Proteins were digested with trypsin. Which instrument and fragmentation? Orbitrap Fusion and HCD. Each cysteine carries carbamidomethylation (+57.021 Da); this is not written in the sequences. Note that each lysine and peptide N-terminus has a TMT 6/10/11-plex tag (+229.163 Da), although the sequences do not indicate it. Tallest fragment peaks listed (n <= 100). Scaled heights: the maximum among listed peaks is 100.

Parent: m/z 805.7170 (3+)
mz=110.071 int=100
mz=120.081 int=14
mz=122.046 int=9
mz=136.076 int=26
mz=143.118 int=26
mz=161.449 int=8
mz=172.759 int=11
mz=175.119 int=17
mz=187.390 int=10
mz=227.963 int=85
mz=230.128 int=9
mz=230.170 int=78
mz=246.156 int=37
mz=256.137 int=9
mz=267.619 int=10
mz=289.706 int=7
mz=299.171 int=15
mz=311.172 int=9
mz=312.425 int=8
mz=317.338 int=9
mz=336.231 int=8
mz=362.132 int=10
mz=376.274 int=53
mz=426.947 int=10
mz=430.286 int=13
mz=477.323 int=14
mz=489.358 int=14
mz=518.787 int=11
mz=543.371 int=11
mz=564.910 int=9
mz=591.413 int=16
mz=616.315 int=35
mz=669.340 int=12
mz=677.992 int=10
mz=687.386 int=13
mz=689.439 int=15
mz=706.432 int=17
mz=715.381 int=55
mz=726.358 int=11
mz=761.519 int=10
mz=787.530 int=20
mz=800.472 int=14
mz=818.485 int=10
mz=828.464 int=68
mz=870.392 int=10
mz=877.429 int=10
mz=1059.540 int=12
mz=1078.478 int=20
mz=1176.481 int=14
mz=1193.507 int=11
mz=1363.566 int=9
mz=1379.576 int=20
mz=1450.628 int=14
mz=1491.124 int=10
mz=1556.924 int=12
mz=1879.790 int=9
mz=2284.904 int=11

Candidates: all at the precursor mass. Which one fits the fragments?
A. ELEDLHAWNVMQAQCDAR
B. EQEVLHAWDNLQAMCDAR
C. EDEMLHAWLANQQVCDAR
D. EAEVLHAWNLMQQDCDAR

EQEVLHAWDNLQAMCDAR, option B. Matched b and y ions per candidate: 4 for A, 12 for B, 2 for C and 2 for D.

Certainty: 99%
Interpreted peaks: 175.119 y1 | 246.156 y2 | 1078.478 y9 | 1193.507 y10 | 1379.576 y11 | 1450.628 y12 | 616.315 b3 | 715.381 b4 | 828.464 b5 | 518.787 b7^2 | 669.340 b9^2 | 726.358 b10^2 | 1176.481 y10-NH3 | 687.386 a4 | 800.472 a5 | 110.071 immonium H | 230.170 cleaved tag